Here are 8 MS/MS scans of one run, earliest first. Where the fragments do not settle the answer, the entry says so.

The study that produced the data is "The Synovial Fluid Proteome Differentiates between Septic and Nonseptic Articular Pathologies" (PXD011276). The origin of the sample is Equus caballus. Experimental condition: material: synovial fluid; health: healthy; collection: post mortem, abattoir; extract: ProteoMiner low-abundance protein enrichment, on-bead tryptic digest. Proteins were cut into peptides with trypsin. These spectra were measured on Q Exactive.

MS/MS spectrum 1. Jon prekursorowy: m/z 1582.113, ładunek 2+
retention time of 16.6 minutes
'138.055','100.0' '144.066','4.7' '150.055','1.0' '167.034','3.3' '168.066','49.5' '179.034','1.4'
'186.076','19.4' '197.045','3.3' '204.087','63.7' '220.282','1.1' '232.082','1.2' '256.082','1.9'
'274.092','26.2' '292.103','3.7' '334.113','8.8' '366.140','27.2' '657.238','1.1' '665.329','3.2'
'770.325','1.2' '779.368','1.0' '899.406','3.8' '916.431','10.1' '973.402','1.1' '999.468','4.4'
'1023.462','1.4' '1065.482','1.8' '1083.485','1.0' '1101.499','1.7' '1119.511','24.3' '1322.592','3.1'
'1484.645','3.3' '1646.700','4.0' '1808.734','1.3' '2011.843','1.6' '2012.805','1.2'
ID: HN(HexNAc5Hex4NeuAc2)STGC(cam)LK with an M+1 precursor
Estimated confidence: highly likely, 90%
Explained intensity: 90%
Peaks accounted for:
'138.055','100.0'[HexNAc fragment] '144.066','4.7'[HexNAc fragment] '150.055','1.0'[unknown] '167.034','3.3'[unknown] '168.066','49.5'[HexNAc-2H2O] '179.034','1.4'[unknown]
'186.076','19.4'[HexNAc-H2O] '197.045','3.3'[unknown] '204.087','63.7'[HexNAc] '220.282','1.1'[unknown] '232.082','1.2'[unknown] '256.082','1.9'[unknown]
'274.092','26.2'[NeuAc-H2O] '292.103','3.7'[NeuAc] '334.113','8.8'[unknown] '366.140','27.2'[HexHexNAc] '657.238','1.1'[HexHexNAcNeuAc] '665.329','3.2'[y6]
'770.325','1.2'[b7] '779.368','1.0'[y7] '899.406','3.8'[unknown] '916.431','10.1'[Y0] '973.402','1.1'[unknown] '999.468','4.4'[unknown]
'1023.462','1.4'[unknown] '1065.482','1.8'[unknown] '1083.485','1.0'[unknown] '1101.499','1.7'[unknown] '1119.511','24.3'[Y1] '1322.592','3.1'[Y2]
'1484.645','3.3'[Y3] '1646.700','4.0'[Y4] '1808.734','1.3'[Y5] '2011.843','1.6'[unknown] '2012.805','1.2'[unknown]

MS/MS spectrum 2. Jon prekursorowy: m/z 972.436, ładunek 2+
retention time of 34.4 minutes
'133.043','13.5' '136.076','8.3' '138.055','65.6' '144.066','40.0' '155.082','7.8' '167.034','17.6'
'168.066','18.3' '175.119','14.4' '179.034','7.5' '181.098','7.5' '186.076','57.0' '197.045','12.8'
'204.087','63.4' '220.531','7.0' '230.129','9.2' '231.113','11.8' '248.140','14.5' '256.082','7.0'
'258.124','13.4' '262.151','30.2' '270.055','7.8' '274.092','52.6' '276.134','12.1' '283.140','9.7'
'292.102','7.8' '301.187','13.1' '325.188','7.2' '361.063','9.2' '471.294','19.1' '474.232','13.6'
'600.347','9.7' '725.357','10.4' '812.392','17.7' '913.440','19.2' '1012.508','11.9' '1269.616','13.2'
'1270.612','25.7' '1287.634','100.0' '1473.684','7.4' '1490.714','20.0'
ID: QFVTSSTTFNR, carrying O-linked sugar of composition HexNAc1Hex1NeuAc1 (+656.228 Da) at an undetermined site
Estimated confidence: highly likely, 90%
Peaks accounted for:
'133.043','13.5'[unknown] '136.076','8.3'[unknown] '138.055','65.6'[HexNAc fragment] '144.066','40.0'[HexNAc fragment] '155.082','7.8'[unknown] '167.034','17.6'[unknown]
'168.066','18.3'[HexNAc-2H2O] '175.119','14.4'[y1] '179.034','7.5'[unknown] '181.098','7.5'[unknown] '186.076','57.0'[HexNAc-H2O] '197.045','12.8'[unknown]
'204.087','63.4'[HexNAc] '220.531','7.0'[unknown] '230.129','9.2'[unknown] '231.113','11.8'[unknown] '248.140','14.5'[a2] '256.082','7.0'[unknown]
'258.124','13.4'[b2-H2O] '262.151','30.2'[unknown] '270.055','7.8'[unknown] '274.092','52.6'[NeuAc-H2O] '276.134','12.1'[b2] '283.140','9.7'[unknown]
'292.102','7.8'[NeuAc] '301.187','13.1'[unknown] '325.188','7.2'[unknown] '361.063','9.2'[unknown] '471.294','19.1'[unknown] '474.232','13.6'[unknown]
'600.347','9.7'[unknown] '725.357','10.4'[y6] '812.392','17.7'[y7] '913.440','19.2'[y8] '1012.508','11.9'[y9] '1269.616','13.2'[unknown]
'1270.612','25.7'[unknown] '1287.634','100.0'[Y0] '1473.684','7.4'[unknown] '1490.714','20.0'[Y1]

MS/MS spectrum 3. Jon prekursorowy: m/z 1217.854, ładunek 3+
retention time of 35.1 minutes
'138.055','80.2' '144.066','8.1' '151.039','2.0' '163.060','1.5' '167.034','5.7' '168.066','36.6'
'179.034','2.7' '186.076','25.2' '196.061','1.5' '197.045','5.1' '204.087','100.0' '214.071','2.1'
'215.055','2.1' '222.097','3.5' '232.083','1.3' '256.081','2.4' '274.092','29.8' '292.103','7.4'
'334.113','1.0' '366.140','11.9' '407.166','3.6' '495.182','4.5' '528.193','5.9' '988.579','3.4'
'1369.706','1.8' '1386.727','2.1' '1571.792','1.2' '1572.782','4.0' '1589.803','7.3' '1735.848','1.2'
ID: no reliable match

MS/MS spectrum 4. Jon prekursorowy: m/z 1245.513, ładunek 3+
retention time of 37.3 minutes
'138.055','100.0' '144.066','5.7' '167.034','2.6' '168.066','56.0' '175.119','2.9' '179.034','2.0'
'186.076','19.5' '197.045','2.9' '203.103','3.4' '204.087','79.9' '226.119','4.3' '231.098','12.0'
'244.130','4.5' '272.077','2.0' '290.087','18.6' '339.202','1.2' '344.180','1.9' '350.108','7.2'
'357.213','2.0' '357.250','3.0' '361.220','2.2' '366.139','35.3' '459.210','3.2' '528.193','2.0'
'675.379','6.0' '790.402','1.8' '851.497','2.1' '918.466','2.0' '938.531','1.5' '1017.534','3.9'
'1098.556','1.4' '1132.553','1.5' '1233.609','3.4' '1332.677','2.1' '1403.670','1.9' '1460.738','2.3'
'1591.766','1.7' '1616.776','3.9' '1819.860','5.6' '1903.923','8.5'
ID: NVSSMC(cam)SPNSPVPIK with an N-glycan of about 2118 Da, composition not settled
Estimated confidence: highly likely, 90%
Peaks accounted for:
'138.055','100.0'[HexNAc fragment] '144.066','5.7'[HexNAc fragment] '167.034','2.6'[unknown] '168.066','56.0'[HexNAc-2H2O] '175.119','2.9'[unknown] '179.034','2.0'[unknown]
'186.076','19.5'[HexNAc-H2O] '197.045','2.9'[unknown] '203.103','3.4'[unknown] '204.087','79.9'[HexNAc] '226.119','4.3'[unknown] '231.098','12.0'[unknown]
'244.130','4.5'[unknown] '272.077','2.0'[unknown] '290.087','18.6'[unknown] '339.202','1.2'[unknown] '344.180','1.9'[unknown] '350.108','7.2'[unknown]
'357.213','2.0'[unknown] '357.250','3.0'[y3] '361.220','2.2'[unknown] '366.139','35.3'[HexHexNAc] '459.210','3.2'[unknown] '528.193','2.0'[Hex2HexNAc]
'675.379','6.0'[unknown] '790.402','1.8'[unknown] '851.497','2.1'[y8] '918.466','2.0'[unknown] '938.531','1.5'[y9] '1017.534','3.9'[unknown]
'1098.556','1.4'[y10] '1132.553','1.5'[unknown] '1233.609','3.4'[unknown] '1332.677','2.1'[unknown] '1403.670','1.9'[y13] '1460.738','2.3'[unknown]
'1591.766','1.7'[unknown] '1616.776','3.9'[Y0] '1819.860','5.6'[Y1] '1903.923','8.5'[unknown]

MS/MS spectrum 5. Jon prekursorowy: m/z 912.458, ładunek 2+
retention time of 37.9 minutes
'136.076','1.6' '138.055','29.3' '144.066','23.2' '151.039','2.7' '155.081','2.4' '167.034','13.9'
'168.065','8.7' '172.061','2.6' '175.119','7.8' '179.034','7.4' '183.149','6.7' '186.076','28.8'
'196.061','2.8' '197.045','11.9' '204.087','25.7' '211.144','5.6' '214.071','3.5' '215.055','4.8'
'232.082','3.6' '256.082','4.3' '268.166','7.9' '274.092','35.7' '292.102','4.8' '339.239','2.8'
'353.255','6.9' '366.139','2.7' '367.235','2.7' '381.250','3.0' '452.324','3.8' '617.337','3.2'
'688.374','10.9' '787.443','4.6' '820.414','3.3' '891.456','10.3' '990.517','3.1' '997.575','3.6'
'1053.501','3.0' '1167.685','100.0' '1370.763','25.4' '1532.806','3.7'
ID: LGPLVAQAAT(O-HexNAc1Hex1NeuAc1)AR
Estimated confidence: highly likely, 90%
Explained intensity: 80%
Peaks accounted for:
'136.076','1.6'[unknown] '138.055','29.3'[HexNAc fragment] '144.066','23.2'[HexNAc fragment] '151.039','2.7'[unknown] '155.081','2.4'[GP internal] '167.034','13.9'[unknown]
'168.065','8.7'[HexNAc-2H2O] '172.061','2.6'[unknown] '175.119','7.8'[y1] '179.034','7.4'[unknown] '183.149','6.7'[PL-CO internal] '186.076','28.8'[HexNAc-H2O]
'196.061','2.8'[unknown] '197.045','11.9'[unknown] '204.087','25.7'[HexNAc] '211.144','5.6'[PL internal] '214.071','3.5'[unknown] '215.055','4.8'[unknown]
'232.082','3.6'[unknown] '256.082','4.3'[unknown] '268.166','7.9'[b3] '274.092','35.7'[NeuAc-H2O] '292.102','4.8'[NeuAc] '339.239','2.8'[unknown]
'353.255','6.9'[a4] '366.139','2.7'[HexHexNAc] '367.235','2.7'[GPLV internal] '381.250','3.0'[b4] '452.324','3.8'[unknown] '617.337','3.2'[y6]
'688.374','10.9'[y7] '787.443','4.6'[y8] '820.414','3.3'[unknown] '891.456','10.3'[unknown] '990.517','3.1'[unknown] '997.575','3.6'[y10]
'1053.501','3.0'[unknown] '1167.685','100.0'[Y0] '1370.763','25.4'[Y1] '1532.806','3.7'[unknown]

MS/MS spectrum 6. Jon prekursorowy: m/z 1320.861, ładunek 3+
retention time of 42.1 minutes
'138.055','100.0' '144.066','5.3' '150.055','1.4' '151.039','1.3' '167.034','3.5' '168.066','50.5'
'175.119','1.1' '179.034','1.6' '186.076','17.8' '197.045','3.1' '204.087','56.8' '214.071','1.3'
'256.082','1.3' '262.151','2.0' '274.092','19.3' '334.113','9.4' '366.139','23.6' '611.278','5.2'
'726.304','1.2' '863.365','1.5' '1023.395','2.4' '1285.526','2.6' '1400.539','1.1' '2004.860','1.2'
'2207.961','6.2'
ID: LNYTLDYVC(cam)HDGYESR carrying about 1956 Da of N-glycan of unsettled composition
Estimated confidence: highly likely, 90%
Peaks accounted for:
'138.055','100.0'[HexNAc fragment] '144.066','5.3'[HexNAc fragment] '150.055','1.4'[unknown] '151.039','1.3'[unknown] '167.034','3.5'[unknown] '168.066','50.5'[HexNAc-2H2O]
'175.119','1.1'[y1] '179.034','1.6'[unknown] '186.076','17.8'[HexNAc-H2O] '197.045','3.1'[unknown] '204.087','56.8'[HexNAc] '214.071','1.3'[unknown]
'256.082','1.3'[unknown] '262.151','2.0'[y2] '274.092','19.3'[unknown] '334.113','9.4'[unknown] '366.139','23.6'[HexHexNAc] '611.278','5.2'[y5]
'726.304','1.2'[y6] '863.365','1.5'[y7] '1023.395','2.4'[y8] '1285.526','2.6'[y10] '1400.539','1.1'[unknown] '2004.860','1.2'[Y0]
'2207.961','6.2'[Y1]

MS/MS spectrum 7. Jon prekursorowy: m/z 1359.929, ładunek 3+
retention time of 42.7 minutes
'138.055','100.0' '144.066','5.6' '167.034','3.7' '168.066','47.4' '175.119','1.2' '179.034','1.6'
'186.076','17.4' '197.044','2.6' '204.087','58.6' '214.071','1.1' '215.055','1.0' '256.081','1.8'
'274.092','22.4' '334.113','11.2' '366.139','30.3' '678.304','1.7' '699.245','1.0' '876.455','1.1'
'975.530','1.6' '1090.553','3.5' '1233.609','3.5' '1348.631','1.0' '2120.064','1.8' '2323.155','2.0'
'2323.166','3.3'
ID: YKGTAGNALVDGASQLVGENR plus an N-glycan near 1956 Da; its composition is open, taking the precursor as the M+2 isotope peak
Estimated confidence: highly likely, 90%
Peaks accounted for:
'138.055','100.0'[HexNAc fragment] '144.066','5.6'[HexNAc fragment] '167.034','3.7'[unknown] '168.066','47.4'[HexNAc-2H2O] '175.119','1.2'[y1] '179.034','1.6'[unknown]
'186.076','17.4'[HexNAc-H2O] '197.044','2.6'[unknown] '204.087','58.6'[HexNAc] '214.071','1.1'[unknown] '215.055','1.0'[unknown] '256.081','1.8'[unknown]
'274.092','22.4'[unknown] '334.113','11.2'[unknown] '366.139','30.3'[HexHexNAc] '678.304','1.7'[unknown] '699.245','1.0'[unknown] '876.455','1.1'[b9]
'975.530','1.6'[b10] '1090.553','3.5'[b11] '1233.609','3.5'[unknown] '1348.631','1.0'[unknown] '2120.064','1.8'[Y0] '2323.155','2.0'[Y1]
'2323.166','3.3'[unknown]

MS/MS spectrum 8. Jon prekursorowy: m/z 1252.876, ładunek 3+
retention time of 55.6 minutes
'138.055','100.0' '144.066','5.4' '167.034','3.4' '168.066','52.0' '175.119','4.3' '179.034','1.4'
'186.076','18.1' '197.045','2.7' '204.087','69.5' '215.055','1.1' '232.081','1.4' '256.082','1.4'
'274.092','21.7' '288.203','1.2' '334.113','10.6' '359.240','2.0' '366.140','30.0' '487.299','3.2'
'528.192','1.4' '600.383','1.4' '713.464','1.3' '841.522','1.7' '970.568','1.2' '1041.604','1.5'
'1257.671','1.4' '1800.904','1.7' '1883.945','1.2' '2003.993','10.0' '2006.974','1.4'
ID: AENQTSEAEQLIQAIR plus an N-glycan near 1956 Da; its composition is open
Estimated confidence: highly likely, 90%
Peaks accounted for:
'138.055','100.0'[HexNAc fragment] '144.066','5.4'[HexNAc fragment] '167.034','3.4'[unknown] '168.066','52.0'[HexNAc-2H2O] '175.119','4.3'[y1] '179.034','1.4'[unknown]
'186.076','18.1'[HexNAc-H2O] '197.045','2.7'[unknown] '204.087','69.5'[HexNAc] '215.055','1.1'[unknown] '232.081','1.4'[unknown] '256.082','1.4'[unknown]
'274.092','21.7'[unknown] '288.203','1.2'[y2] '334.113','10.6'[unknown] '359.240','2.0'[y3] '366.140','30.0'[HexHexNAc] '487.299','3.2'[y4]
'528.192','1.4'[Hex2HexNAc] '600.383','1.4'[y5] '713.464','1.3'[y6] '841.522','1.7'[y7] '970.568','1.2'[y8] '1041.604','1.5'[y9]
'1257.671','1.4'[y11] '1800.904','1.7'[Y0] '1883.945','1.2'[unknown] '2003.993','10.0'[Y1] '2006.974','1.4'[unknown]